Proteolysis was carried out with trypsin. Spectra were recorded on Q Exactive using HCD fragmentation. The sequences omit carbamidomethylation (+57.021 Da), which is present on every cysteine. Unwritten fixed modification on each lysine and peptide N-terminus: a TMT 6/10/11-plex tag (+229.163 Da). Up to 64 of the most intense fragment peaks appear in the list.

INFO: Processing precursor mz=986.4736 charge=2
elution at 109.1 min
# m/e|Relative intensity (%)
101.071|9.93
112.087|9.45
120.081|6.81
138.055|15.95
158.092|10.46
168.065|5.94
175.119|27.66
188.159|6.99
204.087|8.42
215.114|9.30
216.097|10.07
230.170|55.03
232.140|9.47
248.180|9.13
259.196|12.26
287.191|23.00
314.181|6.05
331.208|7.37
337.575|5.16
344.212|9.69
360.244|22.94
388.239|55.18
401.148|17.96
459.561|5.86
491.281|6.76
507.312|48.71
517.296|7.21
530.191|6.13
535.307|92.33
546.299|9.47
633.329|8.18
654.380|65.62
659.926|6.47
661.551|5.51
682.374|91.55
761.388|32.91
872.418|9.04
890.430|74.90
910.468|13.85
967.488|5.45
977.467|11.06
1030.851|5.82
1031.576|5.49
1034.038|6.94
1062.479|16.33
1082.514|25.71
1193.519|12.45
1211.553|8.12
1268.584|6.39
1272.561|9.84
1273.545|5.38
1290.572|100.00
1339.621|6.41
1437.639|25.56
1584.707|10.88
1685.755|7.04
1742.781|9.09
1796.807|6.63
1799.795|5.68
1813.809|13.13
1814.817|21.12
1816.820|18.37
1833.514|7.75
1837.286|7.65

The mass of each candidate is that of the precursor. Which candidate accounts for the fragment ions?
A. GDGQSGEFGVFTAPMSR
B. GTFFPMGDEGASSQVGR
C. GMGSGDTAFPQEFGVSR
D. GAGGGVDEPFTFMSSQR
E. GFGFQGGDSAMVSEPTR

(B)
How many b and y ions does each candidate match? 3 for A, 23 for B, 3 for C, 4 for D and 7 for E.

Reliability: firm
Labelled peaks:
101.071  immonium Q
112.087  immonium R-17
120.081  immonium F
158.092  y1-17
175.119  y1
215.114  y2-17
216.097  internal SQ
230.170  intact tag
232.140  y2
259.196  a1
287.191  b1
314.181  y3-17
331.208  y3
360.244  a2
388.239  b2
401.148  internal PMGD
507.312  a3
517.296  b3-18
530.191  internal PMGDE
535.307  b3
546.299  y5
633.329  y6
654.380  a4
682.374  b4
761.388  y8
872.418  y9-18
890.430  y9
910.468  b6
967.488  b7
977.467  precursor-18^2
1062.479  y11
1082.514  b8
1193.519  y12
1211.553  b9
1268.584  b10
1272.561  y13-18
1273.545  y13-17
1290.572  y13
1339.621  b11
1437.639  y14
1584.707  y15
1685.755  y16